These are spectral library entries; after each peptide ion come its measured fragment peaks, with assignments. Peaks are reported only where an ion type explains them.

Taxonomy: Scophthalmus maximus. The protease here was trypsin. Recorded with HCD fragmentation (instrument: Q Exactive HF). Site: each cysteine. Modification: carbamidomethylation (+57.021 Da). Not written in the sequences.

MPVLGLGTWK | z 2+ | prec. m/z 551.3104
129.102 50 "y1-H2O"
130.086 36 "y1-NH3"
147.113 85 "y1"
159.091 53 "imm(W)"
169.133 355 "int(PV-CO)"
185.165 45 "int(VL-CO)"
197.128 288 "int(PV)"
201.106 174 "a2"
213.160 20 "int(VL)"
229.101 157 "b2"
300.173 13 "a3"
310.160 40 "b3-H2O"
310.213 109 "int(PVL)"
328.169 376 "b3"
333.192 118 "y2"
367.234 27 "int(PVLG)"
434.238 39 "y3"
441.253 40 "b4"
473.250 16 "y4-H2O"
476.785 36 "y9-H2O^2"
480.319 26 "int(PVLGL)"
485.790 649 "y9^2"
491.260 116 "y4"
498.271 12 "b5"
542.301 14 "parent-H2O^2"
542.799 27 "parent-NH3^2"
604.345 77 "y5"
611.354 17 "b6"
643.350 21 "y6-H2O"
661.366 644 "y6"
756.438 46 "y7-H2O"
769.430 12 "b8"
774.451 999 "y7"
855.503 24 "y8-H2O"
873.518 526 "y8"
952.564 31 "y9-H2O"
970.571 554 "y9"
Reliability: very strong